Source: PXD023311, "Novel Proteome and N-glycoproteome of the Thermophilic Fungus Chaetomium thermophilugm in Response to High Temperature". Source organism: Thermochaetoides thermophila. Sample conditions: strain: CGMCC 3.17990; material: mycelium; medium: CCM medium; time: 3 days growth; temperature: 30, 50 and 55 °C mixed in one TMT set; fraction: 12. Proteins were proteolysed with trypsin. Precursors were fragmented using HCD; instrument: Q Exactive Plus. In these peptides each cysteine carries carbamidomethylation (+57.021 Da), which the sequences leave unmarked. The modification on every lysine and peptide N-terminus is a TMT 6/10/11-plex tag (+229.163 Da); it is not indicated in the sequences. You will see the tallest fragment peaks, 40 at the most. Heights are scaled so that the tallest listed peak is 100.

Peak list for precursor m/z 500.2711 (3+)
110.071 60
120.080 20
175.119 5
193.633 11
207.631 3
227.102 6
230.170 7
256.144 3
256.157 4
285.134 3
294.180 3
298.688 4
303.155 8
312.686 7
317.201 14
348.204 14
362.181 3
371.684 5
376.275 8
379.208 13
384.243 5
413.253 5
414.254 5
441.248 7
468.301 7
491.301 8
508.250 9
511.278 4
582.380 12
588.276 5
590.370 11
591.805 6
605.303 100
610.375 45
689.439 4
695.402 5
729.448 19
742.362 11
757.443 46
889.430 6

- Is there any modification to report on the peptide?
  Nope.

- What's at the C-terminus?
  R, that is, arginine.

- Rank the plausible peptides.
  SPPVFHPEFGR (almost certain, 99%)

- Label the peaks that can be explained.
  175.119 = y1; 379.208 = y3; 508.250 = y4; 605.303 = y5; 303.155 = y5++; 742.362 = y6; 371.684 = y6++; 889.430 = y7; 591.805 = y10++; 317.201 = b1; 414.254 = b2; 610.375 = b4; 757.443 = b5; 362.181 = y3-NH3; 588.276 = y5-NH3; 582.380 = a4; 729.448 = a5; 227.102 = int(PE); 285.134 = int(FH); 294.180 = int(PPV); 441.248 = int(PPVF); 110.071 = H immonium; 120.080 = F immonium; 230.170 = intact tag